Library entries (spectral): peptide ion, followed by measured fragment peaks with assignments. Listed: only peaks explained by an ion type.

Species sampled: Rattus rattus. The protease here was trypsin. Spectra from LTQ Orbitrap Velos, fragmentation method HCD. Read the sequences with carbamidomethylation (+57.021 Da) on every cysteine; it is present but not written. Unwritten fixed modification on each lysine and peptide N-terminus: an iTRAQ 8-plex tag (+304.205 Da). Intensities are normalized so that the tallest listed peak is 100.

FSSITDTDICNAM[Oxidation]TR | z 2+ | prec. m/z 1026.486
(112.0870) 8 [R-NH3 immonium]
(133.0430) 11 [C(cam) immonium]
(158.0925) 24 [y1-NH3]
(175.1191) 90 [y1]
(259.1402) 38 [y2-NH3]
(276.1668) 44 [y2]
(305.2100) 18 [cleaved tag]
(314.0980) 5 [int. DTD-H2O]
(332.1082) 6 [int. DTD]
(346.1180) 26 [int. CNA]
(359.2038) 15 [y3-CH4SO]
(424.2835) 59 [a1]
(430.2413) 19 [y4-CH4SO]
(433.1559) 19 [int. TDTD]
(452.2778) 100 [b1]
(511.3167) 14 [a2]
(521.2983) 24 [b2-H2O]
(539.3103) 23 [b2]
(544.2847) 14 [y5-CH4SO]
(598.3467) 18 [a3]
(608.3320) 39 [b3-H2O]
(626.3416) 31 [b3]
(704.3160) 20 [y6-CH4SO]
(711.4305) 11 [a4]
(721.4144) 11 [b4-H2O]
(739.4284) 15 [b4]
(817.3983) 93 [y7-CH4SO]
(932.4242) 11 [y8-CH4SO]
(955.5000) 13 [b6]
(1033.4729) 34 [y9-CH4SO]
(1148.4938) 6 [y10-CH4SO]
(1171.5813) 11 [b8]
(1249.5505) 8 [y11-CH4SO]
Certainty: 0.99